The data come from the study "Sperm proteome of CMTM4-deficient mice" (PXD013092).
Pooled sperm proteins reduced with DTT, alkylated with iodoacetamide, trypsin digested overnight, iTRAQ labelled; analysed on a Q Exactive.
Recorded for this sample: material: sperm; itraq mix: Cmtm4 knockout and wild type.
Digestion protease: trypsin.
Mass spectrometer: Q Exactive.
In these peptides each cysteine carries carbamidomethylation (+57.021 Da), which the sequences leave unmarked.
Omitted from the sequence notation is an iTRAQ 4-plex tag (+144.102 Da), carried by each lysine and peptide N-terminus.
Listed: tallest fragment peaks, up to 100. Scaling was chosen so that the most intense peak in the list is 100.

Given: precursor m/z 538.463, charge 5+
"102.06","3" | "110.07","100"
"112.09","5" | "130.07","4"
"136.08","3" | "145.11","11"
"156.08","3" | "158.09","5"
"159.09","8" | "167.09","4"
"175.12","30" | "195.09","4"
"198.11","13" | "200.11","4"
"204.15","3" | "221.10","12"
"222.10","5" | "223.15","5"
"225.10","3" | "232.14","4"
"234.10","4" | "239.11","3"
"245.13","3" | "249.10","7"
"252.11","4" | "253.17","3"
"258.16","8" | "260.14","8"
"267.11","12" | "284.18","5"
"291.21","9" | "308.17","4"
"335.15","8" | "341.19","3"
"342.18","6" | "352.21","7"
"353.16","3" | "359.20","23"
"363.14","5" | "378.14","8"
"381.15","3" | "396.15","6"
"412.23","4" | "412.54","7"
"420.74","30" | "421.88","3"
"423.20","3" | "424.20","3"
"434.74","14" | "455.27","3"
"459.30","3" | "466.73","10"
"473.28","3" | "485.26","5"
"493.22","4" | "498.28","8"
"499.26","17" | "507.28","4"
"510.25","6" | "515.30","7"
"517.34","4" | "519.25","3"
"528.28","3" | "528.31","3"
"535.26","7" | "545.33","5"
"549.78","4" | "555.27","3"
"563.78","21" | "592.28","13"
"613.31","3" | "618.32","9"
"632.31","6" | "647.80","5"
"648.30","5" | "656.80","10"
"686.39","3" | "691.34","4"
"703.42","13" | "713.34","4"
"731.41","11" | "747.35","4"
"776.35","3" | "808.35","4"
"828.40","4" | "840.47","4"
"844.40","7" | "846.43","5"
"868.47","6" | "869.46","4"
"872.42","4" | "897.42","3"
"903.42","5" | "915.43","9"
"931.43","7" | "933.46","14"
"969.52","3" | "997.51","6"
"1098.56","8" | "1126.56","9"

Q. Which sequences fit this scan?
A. RPFWHEEHIEGGHSNTDRPSR
Posterior probability: 0.99

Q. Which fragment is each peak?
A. imm(E) 102.06, imm(H) 110.07, imm(R-NH3) 112.09, tag ion 145.11, y1-NH3 158.09, imm(W) 159.09, GH-CO internal 167.09, y1 175.12, GH internal 195.09, HS internal 225.10, HE-CO internal 239.11, y2-NH3 245.13, HE-H2O internal 249.10, GGH internal 252.11, y4++ 258.16, HE internal 267.11, y3-H2O 341.19, y3-NH3 342.18, y3 359.20, HEE-H2O internal 378.14, EGGH internal 381.15, HEE internal 396.15, b8+++ 421.88, b5++ 434.74, y8++ 466.73, y4-NH3 498.28, b6++ 499.26, y4 515.30, a3 517.34, b3-NH3 528.31, y9++ 535.26, b3 545.33, b7-NH3++ 555.27, b7++ 563.78, y11++ 592.28, y5-NH3 613.31, b8++ 632.31, y12-H2O++ 647.80, y12-H2O++ isotope 648.30, y12++ 656.80, a4 703.42, y13++ 713.34, b4 731.41, y7-NH3 828.40, a5 840.47, b5 868.47, y8-NH3 915.43, a6 969.52, b6 997.51, a7 1098.56, b7 1126.56

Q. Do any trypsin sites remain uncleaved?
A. None were missed.